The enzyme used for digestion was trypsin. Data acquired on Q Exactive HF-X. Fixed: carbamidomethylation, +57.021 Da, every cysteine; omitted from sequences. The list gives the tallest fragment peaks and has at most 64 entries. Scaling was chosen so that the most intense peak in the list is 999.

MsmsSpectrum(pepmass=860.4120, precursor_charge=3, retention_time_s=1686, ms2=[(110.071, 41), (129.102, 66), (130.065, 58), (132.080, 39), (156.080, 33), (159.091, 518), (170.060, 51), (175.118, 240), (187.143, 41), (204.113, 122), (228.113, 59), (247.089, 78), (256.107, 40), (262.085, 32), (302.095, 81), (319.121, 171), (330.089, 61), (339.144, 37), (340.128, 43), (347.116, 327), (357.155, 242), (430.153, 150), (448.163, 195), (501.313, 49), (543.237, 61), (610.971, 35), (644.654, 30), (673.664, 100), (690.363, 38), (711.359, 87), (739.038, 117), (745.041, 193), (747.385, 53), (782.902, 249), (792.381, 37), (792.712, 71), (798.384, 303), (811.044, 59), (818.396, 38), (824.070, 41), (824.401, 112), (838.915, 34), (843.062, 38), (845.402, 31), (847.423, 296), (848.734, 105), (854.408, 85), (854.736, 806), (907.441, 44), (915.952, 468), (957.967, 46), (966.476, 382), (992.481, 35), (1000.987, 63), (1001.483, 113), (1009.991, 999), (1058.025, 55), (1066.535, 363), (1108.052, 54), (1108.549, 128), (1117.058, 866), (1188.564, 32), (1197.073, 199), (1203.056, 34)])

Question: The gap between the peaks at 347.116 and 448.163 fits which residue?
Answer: That is a gap of 101.047, so it matches threonine (T) (residue mass 101.048).

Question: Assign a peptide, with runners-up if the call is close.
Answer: WCTISTHEANKCASFRENVLR
Estimated probability: 99%

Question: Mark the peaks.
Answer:
175.118  y1
501.313  y4
690.363  y11++
747.385  y12++
782.902  y13++
847.423  y14++
915.952  y15++
966.476  y16++
1009.991  y17++
1066.535  y18++
711.359  y18+++
1117.058  y19++
745.041  y19+++
1197.073  y20++
798.384  y20+++
347.116  b2
448.163  b3
1203.056  b20++
838.915  y14-NH3++
907.441  y15-NH3++
957.967  y16-NH3++
1000.987  y17-H2O++
1001.483  y17-NH3++
1058.025  y18-NH3++
1108.052  y19-H2O++
1108.549  y19-NH3++
1188.564  y20-NH3++
430.153  b3-H2O
543.237  b4-H2O
319.121  a2
854.408  precursor-H2O+++
854.736  precursor-NH3+++
262.085  int(CT)
110.071  imm H
159.091  imm W